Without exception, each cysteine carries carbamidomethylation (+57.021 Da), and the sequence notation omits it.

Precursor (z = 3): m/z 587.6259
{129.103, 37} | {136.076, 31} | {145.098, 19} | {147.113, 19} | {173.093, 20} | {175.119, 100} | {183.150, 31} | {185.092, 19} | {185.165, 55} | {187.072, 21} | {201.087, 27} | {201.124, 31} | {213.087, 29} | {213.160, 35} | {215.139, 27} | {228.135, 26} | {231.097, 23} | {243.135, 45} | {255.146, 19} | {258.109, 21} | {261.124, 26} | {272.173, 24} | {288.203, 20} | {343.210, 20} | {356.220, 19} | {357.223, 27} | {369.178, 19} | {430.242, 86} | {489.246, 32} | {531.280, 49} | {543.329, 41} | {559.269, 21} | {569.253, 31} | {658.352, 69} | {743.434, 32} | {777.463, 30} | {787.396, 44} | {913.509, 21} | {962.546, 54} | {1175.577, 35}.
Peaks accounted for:
ion	m/z
y1	175.119
y2	272.173
y3	343.210
y4	430.242
y5	543.329
y6	658.352
y7	787.396
y2-NH3	255.146
Likeliest peptide: MAPSFGGVNLEDISAPR (highly likely)
PTMs: none | Theoretical neutral mass: 1759.8563 Da | Error: -0.3 ppm | Share of listed intensity explained: 30% | Bonds covered: 7 of 16 | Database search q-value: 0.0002 | Source protein: NAD-dependent malic enzyme (SRIMR7_13035, A0ABY3YYS3) | Residues: 155-171 | Protein's organism: Streptomyces rimosus | Precursor neutral mass: 1759.856 Da

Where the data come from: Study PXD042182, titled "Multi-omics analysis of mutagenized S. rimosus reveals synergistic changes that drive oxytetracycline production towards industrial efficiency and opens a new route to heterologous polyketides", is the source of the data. This sample is of Streptomyces rimosus subsp. rimosus origin. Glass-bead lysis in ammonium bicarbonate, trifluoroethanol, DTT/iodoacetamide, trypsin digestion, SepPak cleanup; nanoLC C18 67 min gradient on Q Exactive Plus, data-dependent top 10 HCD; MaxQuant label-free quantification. Sample conditions: material: cells. Proteolytic enzyme: trypsin. Processing: isotope clusters collapsed and converted to charge 1; other peaks left as measured.